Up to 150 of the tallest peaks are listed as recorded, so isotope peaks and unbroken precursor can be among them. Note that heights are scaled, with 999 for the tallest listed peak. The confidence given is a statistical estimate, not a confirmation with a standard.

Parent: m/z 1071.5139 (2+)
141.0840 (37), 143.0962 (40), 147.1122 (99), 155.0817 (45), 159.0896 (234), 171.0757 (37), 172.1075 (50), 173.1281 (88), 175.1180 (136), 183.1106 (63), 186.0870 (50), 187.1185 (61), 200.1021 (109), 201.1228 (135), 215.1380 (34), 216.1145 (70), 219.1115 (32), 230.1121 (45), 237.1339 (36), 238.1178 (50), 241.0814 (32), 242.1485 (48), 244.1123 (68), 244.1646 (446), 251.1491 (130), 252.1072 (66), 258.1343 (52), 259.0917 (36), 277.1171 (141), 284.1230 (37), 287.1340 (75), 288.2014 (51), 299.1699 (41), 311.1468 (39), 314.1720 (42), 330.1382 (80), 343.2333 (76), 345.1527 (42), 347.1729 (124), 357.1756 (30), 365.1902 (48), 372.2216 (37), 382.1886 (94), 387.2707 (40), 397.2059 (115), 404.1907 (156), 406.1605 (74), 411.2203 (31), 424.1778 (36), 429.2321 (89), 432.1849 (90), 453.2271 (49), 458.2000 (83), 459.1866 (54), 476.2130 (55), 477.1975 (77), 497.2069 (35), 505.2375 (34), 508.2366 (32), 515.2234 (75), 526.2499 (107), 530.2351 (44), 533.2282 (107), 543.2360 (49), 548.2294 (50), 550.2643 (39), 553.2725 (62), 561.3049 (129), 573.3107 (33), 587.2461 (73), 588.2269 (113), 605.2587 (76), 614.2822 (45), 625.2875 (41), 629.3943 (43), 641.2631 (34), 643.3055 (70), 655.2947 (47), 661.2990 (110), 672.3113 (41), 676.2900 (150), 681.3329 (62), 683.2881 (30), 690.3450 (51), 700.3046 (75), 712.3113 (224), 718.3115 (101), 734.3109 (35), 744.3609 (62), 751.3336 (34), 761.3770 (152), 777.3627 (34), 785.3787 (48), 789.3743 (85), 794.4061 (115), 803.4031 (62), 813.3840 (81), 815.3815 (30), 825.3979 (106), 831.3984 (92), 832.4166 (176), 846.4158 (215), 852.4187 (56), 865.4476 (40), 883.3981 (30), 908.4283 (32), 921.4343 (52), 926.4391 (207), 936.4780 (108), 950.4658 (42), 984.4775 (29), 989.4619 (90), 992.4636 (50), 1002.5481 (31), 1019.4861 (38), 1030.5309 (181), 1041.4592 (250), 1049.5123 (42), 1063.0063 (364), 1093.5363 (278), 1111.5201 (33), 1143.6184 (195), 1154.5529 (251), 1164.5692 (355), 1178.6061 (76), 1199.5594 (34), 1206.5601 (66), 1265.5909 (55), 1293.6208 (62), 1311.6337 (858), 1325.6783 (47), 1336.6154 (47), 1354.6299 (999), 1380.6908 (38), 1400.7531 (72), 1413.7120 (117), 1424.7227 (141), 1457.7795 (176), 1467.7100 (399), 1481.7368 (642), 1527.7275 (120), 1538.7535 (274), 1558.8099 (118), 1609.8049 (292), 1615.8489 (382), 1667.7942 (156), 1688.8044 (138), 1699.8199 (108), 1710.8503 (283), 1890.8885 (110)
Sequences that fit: {"STGWTQGIFANFAAESMVPK": "99%"}
Mods: none | Elemental formula: C97H144N24O29S | Theoretical neutral mass: 2141.0252 Da | Precursor mass error: -5.6 ppm
Assigned peaks: 147.11 is y1; 159.09 is immonium W; 171.08 is b2-H2O; 244.16 is y2; 287.13 is TQG internal; 299.17 is QGI internal; 343.23 is y3; 345.15 is TGW internal; 404.19 is a4; 432.18 is b4; 505.24 is a5; 515.22 is b5-H2O; 533.23 is b5; 561.30 is y5; 661.30 is b6; 690.35 is y6; 700.30 is b7-H2O; 718.31 is b7; 744.36 is y7-NH3; 761.38 is y7; 803.40 is a8; 813.38 is b8-H2O; 815.38 is y8-NH3; 831.40 is b8; 832.42 is y8; 1019.49 is y19-NH3²⁺; 1049.51 is b10; 1063.01 is parent-NH3²⁺; 1093.54 is y10; 1164.57 is y11; 1293.62 is y12-H2O; 1311.63 is y12; 1424.72 is y13; 1481.74 is y14; 1609.80 is y15; 1710.85 is y16

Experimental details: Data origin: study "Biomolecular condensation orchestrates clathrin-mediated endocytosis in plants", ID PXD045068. Sample organism: Arabidopsis thaliana. Experimental condition: strain: PSB-D; material: cell suspension culture. The digestion used trypsin. The experiment used Q Exactive as its mass spectrometer.